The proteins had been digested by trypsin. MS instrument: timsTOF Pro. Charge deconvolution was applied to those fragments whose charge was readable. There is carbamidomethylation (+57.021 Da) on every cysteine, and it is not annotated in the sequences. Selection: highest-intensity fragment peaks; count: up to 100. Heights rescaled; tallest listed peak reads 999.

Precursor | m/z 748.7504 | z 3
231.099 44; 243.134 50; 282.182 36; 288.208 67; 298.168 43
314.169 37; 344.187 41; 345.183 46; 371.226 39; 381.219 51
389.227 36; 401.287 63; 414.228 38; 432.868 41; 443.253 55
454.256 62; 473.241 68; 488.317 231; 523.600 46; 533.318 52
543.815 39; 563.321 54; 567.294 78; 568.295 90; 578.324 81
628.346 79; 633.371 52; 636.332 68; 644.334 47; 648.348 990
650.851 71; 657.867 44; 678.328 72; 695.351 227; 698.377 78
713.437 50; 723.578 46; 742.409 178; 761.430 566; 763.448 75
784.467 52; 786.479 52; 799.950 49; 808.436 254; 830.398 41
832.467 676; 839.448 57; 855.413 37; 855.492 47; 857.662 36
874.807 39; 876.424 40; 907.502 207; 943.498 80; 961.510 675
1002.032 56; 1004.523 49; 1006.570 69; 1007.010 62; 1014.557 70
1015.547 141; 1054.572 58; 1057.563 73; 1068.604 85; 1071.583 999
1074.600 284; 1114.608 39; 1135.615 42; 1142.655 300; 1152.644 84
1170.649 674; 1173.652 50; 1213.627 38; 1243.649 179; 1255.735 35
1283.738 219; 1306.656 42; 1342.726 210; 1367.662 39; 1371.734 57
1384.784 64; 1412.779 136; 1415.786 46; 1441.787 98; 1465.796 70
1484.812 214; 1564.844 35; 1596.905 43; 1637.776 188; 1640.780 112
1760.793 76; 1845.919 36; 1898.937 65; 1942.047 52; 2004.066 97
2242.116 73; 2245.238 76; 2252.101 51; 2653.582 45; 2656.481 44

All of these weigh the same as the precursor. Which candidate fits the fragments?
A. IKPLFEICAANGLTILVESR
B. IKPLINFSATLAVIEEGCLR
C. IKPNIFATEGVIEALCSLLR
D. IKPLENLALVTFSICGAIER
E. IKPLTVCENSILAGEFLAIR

Candidate C, IKPNIFATEGVIEALCSLLR. Match counts for b and y ions: 1 for A, 3 for B, 20 for C, 1 for D and 4 for E.

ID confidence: confident, 99%
Peak identities: b10 1071.583, y5 648.348, y7 832.467, y8 961.510, b11 1170.649, y6 761.430, a11 1142.655, y9 1074.600, y4 488.317, b12 1283.738, b14^2+ 742.409, b13 1412.779, b11-18 1152.644, y10-18^2+ 578.324, y8-18 943.498, b13-17^2+ 698.377, y9-17 1057.563, b14-18 1465.796, b9 1014.557, y2 288.208, a13 1384.784, y3 401.287, y18^2+ 1002.032, b7 784.467, b12-18^2+ 633.371, y6^2+ 381.219, internal IE 243.134, b6 713.437, y10 1173.652, internal PNIFAT 644.334, b15 1596.905, internal IEA 314.169, a12 1255.735